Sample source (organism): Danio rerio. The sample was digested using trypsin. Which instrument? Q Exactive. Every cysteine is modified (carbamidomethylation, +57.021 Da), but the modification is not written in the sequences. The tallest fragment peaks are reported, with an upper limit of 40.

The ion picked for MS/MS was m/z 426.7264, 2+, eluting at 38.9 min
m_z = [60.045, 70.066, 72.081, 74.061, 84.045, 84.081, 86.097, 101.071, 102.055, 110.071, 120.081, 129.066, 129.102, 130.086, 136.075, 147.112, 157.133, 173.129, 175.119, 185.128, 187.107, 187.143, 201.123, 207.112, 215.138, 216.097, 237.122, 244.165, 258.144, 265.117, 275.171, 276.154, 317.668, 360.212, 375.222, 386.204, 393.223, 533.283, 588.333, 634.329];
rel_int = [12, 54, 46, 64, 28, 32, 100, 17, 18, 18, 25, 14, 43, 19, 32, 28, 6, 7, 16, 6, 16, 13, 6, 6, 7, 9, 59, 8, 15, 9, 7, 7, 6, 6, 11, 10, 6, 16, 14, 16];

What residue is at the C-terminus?
Lysine, K.

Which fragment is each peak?
m/z 147.112: y1 +K
m/z 275.171: y2 +Q
m/z 588.333: y5 +AIE
m/z 265.117: b2 +TY
m/z 129.102: y1-H2O
m/z 130.086: y1-NH3
m/z 258.144: y2-NH3
m/z 386.204: y3-H2O
m/z 74.061: a1
m/z 237.122: a2
m/z 157.133: int AI-CO
m/z 185.128: int AI
m/z 84.045: imm. E-H2O
m/z 84.081: imm. K-NH3
m/z 86.097: imm. L/I
m/z 101.071: imm. Q
m/z 102.055: imm. E
m/z 136.075: imm. Y

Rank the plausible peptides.
TYAIEQK
Match probability: 90%

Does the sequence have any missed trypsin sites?
There are none.

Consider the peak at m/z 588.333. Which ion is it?
m/z 588.333 is labelled y5, which refers to the last 5 residues (AIEQK), charge 1+.

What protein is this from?
Mitochondrial carrier homolog 2 (mtch2, Q9PUL9), residues 291 to 297.

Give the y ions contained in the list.
y1, y2 and y5.